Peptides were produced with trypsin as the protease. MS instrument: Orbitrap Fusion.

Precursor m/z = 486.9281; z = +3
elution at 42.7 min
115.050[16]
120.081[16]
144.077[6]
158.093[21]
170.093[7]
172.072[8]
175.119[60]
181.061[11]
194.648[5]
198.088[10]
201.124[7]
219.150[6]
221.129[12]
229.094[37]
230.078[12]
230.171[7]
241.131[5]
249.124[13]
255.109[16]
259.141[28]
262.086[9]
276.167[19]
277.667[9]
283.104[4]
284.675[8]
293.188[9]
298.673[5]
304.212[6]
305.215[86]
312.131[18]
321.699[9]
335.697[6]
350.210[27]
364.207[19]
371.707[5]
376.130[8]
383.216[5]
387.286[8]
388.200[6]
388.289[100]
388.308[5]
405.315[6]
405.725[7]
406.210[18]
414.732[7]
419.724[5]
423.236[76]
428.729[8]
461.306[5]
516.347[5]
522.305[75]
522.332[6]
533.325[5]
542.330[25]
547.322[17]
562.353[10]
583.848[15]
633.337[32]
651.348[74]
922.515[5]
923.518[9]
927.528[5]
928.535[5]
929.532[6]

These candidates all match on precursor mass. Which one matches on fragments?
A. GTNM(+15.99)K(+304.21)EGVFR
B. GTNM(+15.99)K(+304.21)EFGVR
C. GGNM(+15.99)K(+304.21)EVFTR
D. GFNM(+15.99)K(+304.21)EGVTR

C = GGNM(+15.99)K(+304.21)EVFTR. b and y ions matched in the spectrum: 1 for A, 1 for B, 9 for C and 2 for D.

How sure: 99%
Ions assigned:
ion	m/z
b2	115.050
Imm-F	120.081
int. GN-CO	144.077
y1-NH3	158.093
int. GN	172.072
y1	175.119
int. FT-CO	221.129
b3	229.094
int. FT	249.124
y2-NH3	259.141
int. NM(+15.99)	262.086
y2	276.167
tag ion	305.215
b4-CH4SO	312.131
b4	376.130
y3-NH3	406.210
y3	423.236
y4	522.305
y6-H2O++	533.325
y6++	542.330
int. K(+304.21)E	562.353
y5-H2O	633.337
y5	651.348